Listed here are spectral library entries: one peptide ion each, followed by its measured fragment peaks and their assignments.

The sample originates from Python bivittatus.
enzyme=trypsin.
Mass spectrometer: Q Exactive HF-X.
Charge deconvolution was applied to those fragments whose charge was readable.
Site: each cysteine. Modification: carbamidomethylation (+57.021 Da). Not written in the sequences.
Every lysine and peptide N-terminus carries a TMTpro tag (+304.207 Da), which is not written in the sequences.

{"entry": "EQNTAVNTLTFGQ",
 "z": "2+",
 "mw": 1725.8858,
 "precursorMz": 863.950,
 "mz": [120.081,147.076,170.045,187.071,198.087,201.087,204.098,215.139,216.098,221.128,230.170,233.180,249.123,298.176,305.214,323.225,351.166,394.209,395.193,412.219,434.257,451.320,495.220,522.358,562.316,621.426,676.359,759.396,777.406,820.449,830.433,848.444,947.512,1061.555,1144.592,1162.602,1341.700,1565.876,1569.891,1727.013],
 "rel_int": [24,43,9,27,12,7,52,7,28,18,14,8,10,12,14,28,16,8,8,11,15,36,8,41,11,14,17,36,48,8,51,100,90,25,37,36,8,7,8,21],
 "annotation": ["immonium F","y1","","y2-NH3","internal NT-H2O","","y2","internal TL","internal NT","internal TF-CO","","","internal TF","","tag ion","","y3","","","","b1","","","","b2","","b3","b4-H2O","b4","a5","b5-H2O","b5","b6","b7","b8-H2O","b8","","","",""]}
Conf.: 99%

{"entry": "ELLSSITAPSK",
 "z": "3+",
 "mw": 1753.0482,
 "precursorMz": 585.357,
 "mz": [173.128,197.128,230.170,233.180,284.161,305.214,371.193,388.288,434.257,451.320,461.305,538.352,547.341,550.389,597.321,635.405,647.405,660.425,664.431,706.442,721.341,729.447,747.457,749.335,766.364,792.379,807.491,816.479,834.490,836.368,840.406,864.363,949.453,1030.612,1045.527,1048.621,1063.540,1089.547,1186.562,1204.576],
 "rel_int": [7,7,6,5,12,11,4,7,18,38,6,28,37,9,4,100,13,39,5,8,5,22,27,4,6,34,7,34,30,6,4,23,4,5,4,8,4,6,5,4],
 "annotation": ["","","","","","tag ion","","","b1","y1","","y2","b2","","","y3","","b3","","y4","","b4-H2O","b4","","","","y5","b5-H2O","b5","","","","","b7-H2O","","b7","","","",""]}
Conf.: 99%

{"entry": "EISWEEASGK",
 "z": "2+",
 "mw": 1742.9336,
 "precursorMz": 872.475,
 "mz": [110.072,175.119,230.171,232.177,233.181,305.215,323.225,333.227,388.289,406.263,434.258,451.320,508.342,547.342,548.301,595.374,634.374,661.385,666.412,792.459,795.454,820.454,924.497,949.496,1078.539,1110.577,1149.574,1197.608,1236.607,1310.694,1439.735,1511.768,1514.782,1565.791,1570.803,1583.807,1586.816,1587.821,1725.933,1743.943],
 "rel_int": [4,3,11,3,6,8,7,5,3,3,24,9,10,12,3,11,10,3,11,3,9,5,8,9,12,6,10,11,5,6,3,3,3,7,4,47,9,32,5,100],
 "annotation": ["","","","","","tag ion","","","","a1","b1","y1","y2","b2","","y3","b3","","y4","a4","y5","b4","y6","b5","b6","y7","b7","y8","b8","y9","","","","","","","","","","p"]}
Conf.: 99%